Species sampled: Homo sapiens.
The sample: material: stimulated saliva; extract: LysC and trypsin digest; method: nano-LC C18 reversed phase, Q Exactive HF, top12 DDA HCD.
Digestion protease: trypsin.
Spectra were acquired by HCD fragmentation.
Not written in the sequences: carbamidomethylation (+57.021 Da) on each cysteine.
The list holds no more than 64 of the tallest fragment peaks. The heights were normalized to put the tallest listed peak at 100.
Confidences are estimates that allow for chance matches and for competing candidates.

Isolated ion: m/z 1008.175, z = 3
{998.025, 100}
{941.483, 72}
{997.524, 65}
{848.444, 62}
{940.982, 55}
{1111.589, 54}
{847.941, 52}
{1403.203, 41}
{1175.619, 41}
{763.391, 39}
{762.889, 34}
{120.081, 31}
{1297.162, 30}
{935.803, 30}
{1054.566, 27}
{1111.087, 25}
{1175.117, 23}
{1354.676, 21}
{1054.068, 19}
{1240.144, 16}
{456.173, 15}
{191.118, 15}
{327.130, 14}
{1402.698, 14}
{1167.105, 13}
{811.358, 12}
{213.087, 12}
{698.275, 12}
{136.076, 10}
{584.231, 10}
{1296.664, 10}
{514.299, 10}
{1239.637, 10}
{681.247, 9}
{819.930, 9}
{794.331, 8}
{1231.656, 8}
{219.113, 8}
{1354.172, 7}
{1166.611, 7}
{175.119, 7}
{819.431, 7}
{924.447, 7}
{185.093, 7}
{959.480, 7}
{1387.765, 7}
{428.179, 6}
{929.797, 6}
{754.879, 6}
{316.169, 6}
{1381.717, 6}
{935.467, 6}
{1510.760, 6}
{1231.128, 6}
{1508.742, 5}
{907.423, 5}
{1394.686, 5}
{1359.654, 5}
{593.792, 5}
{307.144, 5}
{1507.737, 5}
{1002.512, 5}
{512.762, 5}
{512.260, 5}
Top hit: FAPDNEQNILWGLPLQYGWQYRTGR
Assignment confidence: near certain, 99%
Chemical formula: C140H200N38O38
Share of listed intensity explained: 85%
Organism: Homo sapiens
Neutral mass: 3021.503 Da
Order not shown by the fragments: F1-A2, P14-Q16, G18-G24
Identified fragments: 120.081 imm F; 136.076 imm Y; 175.119 y1; 191.118 a2; 219.113 b2; 316.169 b3; 327.130 int. PDN; 456.173 int. PDNE; 512.260 y8^2; 512.762 y8^2 13C; 584.231 int. PDNEQ; 593.792 y9^2; 698.275 int. PDNEQN; 762.889 y12^2; 763.391 y6-17; 819.431 y13^2; 819.930 y13^2 13C; 847.941 y14^2; 848.444 y14^2 13C; 935.467 y23^3; 940.982 y15^2; 941.483 y15^2 13C; 997.524 y16^2; 998.025 y16^2 13C; 1054.068 y17^2; 1054.566 y17^2 13C; 1111.087 y18^2; 1111.589 y18^2 13C; 1166.611 y19-17^2; 1167.105 y19-17^2 13C; 1175.117 y19^2; 1175.619 y19^2 13C; 1231.128 y20-17^2; 1239.637 y20^2; 1240.144 y20^2 13C; 1296.664 y21^2; 1297.162 y21^2 13C; 1354.172 y22^2; 1354.676 y22^2 13C; 1402.698 y23^2; 1403.203 y23^2 13C; 1507.737 y12-17; 1508.742 y12-17 13C